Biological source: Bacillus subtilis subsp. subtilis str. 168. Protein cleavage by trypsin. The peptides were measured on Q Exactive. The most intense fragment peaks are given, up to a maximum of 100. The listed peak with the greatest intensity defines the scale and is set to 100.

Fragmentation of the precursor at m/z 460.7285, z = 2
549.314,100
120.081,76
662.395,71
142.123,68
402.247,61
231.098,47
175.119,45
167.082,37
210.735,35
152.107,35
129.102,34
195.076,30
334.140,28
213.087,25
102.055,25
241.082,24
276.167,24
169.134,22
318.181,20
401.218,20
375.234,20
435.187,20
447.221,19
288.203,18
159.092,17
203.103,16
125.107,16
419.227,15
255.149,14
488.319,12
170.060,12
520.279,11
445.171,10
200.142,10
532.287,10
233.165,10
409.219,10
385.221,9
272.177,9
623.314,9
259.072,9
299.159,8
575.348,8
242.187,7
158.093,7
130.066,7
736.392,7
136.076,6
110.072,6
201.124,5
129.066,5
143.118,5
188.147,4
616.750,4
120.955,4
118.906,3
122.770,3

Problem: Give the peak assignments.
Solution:
ion	m/z
y1-NH3	158.093
y1	175.119
b2-CH4SO	195.076
b2	259.072
y2	276.167
y3	375.234
y4	488.319
y5	575.348

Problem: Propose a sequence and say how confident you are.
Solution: (-17.03)-QM(+15.99)SSLVTR (0.99)

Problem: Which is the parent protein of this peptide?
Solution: Dihydrolipoyl dehydrogenase (pdhD, P21880), residues 218 to 225.

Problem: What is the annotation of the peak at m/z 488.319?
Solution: The peak at m/z 488.319 is y4: the last 4 residues (LVTR), charge 1+.

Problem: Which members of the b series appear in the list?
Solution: b2.